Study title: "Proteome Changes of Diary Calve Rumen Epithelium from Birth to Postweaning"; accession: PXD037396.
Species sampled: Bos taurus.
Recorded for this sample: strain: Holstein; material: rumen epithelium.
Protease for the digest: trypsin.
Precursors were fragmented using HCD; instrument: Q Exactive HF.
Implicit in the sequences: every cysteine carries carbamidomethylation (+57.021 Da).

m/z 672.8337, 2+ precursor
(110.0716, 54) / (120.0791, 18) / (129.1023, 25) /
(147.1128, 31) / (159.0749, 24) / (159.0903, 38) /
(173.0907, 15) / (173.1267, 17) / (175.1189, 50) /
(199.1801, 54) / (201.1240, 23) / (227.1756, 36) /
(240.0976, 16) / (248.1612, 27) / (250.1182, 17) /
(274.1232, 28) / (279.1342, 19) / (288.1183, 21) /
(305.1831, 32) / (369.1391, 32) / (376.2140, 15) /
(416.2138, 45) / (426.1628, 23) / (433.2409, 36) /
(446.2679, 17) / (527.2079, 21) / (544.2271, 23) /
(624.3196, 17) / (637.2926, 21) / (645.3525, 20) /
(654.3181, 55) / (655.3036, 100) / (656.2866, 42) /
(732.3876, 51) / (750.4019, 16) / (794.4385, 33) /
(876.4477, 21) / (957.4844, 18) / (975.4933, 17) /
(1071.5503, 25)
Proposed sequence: ICNYGLTFTQK (prob. 0.90)
Formula: C60H93N15O18S
Theoretical neutral mass: 1343.6544 Da
Bonds covered: 4 of 10
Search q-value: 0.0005
Stretches of unproven order: I1-C2, N3-Y4, G5-F8, T9-Q10
Interpreted peaks:
y1: 147.11
y3: 376.21
y7: 794.44
y9: 1071.55
b2: 274.12
y1-H2O: 129.10
imm F: 120.08